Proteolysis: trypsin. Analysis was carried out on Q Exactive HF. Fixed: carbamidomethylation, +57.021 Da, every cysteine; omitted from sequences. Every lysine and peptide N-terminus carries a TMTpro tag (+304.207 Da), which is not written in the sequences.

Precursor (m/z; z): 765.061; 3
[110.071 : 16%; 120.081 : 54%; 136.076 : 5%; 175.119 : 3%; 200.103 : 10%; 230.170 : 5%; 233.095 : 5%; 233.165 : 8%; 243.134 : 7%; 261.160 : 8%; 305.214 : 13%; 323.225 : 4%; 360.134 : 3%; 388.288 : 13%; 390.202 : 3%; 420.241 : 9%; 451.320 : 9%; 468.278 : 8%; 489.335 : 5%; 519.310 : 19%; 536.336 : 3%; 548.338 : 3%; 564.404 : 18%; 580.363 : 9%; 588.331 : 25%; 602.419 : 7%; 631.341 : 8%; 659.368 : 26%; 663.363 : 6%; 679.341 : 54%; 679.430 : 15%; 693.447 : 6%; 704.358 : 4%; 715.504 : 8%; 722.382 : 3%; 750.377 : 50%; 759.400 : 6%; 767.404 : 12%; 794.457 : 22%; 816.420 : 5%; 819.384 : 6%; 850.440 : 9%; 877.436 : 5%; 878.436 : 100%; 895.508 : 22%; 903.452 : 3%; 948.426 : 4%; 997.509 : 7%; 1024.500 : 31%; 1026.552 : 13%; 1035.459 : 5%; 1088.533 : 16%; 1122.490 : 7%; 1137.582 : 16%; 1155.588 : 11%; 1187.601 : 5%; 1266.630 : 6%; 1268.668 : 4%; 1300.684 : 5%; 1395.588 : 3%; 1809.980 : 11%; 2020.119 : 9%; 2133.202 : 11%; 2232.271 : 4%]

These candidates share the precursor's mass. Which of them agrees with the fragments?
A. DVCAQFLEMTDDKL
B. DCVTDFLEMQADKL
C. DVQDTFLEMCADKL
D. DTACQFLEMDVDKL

A fits best. Ion types: b and y; matched: 12 for A, 5 for B, 4 for C and 3 for D.

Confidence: 99%
Fragment matches: immonium F (120.081) | internal AQ (200.103) | internal MT (233.095) | internal FL-CO (233.165) | internal LE (243.134) | internal FL (261.160) | cleaved tag (305.214) | internal CAQ (360.134) | internal FLE (390.202) | b1 (420.241) | b2 (519.310) | internal DK (548.338) | y2 (564.404) | internal DDK (663.363) | b3 (679.341) | y3 (679.430) | a4 (722.382) | b4 (750.377) | y4 (794.457) | a5 (850.440) | b5 (878.436) | y5 (895.508) | y6 (1026.552) | y7-H2O (1137.582) | y7 (1155.588) | y8 (1268.668)